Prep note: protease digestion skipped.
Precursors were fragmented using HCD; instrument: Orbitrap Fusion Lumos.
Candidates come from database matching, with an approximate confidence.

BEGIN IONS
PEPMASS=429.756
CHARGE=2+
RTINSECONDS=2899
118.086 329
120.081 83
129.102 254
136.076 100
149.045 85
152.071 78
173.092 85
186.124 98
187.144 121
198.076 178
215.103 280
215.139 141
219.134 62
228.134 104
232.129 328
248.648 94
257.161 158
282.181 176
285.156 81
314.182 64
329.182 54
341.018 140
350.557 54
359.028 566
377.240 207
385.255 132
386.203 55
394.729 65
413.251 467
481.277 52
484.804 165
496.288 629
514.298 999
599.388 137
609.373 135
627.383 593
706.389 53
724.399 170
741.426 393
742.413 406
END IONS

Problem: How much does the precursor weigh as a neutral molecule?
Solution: (m/z − 1.00728) × 2 = 857.497 Da.

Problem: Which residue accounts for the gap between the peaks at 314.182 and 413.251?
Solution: The match is valine (V): gap 99.069, residue mass 99.068.

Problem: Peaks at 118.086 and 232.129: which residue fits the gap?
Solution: The gap equals 114.043 and corresponds to asparagine (N), which has a residue mass of 114.043.

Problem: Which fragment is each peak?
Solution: 118.086 y1, 232.129 y2, 186.124 b2, 257.161 b3, 314.182 b4, 413.251 b5, 514.298 b6, 627.383 b7, 741.426 b8, 215.103 y2-NH3, 496.288 b6-H2O, 248.648 b6-H2O++, 609.373 b7-H2O, 724.399 b8-NH3, 385.255 a5, 599.388 a7, 187.144 internal TL-CO, 215.139 internal TL, 228.134 internal LN, 285.156 internal GAGV, 329.182 internal TLN

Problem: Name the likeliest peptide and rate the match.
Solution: {"KGAGVTLNV": "99%"}

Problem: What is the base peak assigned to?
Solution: That's b6 at m/z 514.298, in other words the first 6 residues (KGAGVT), charge 1+.

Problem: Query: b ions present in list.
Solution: b2, b3, b4, b5, b6, b7 and b8.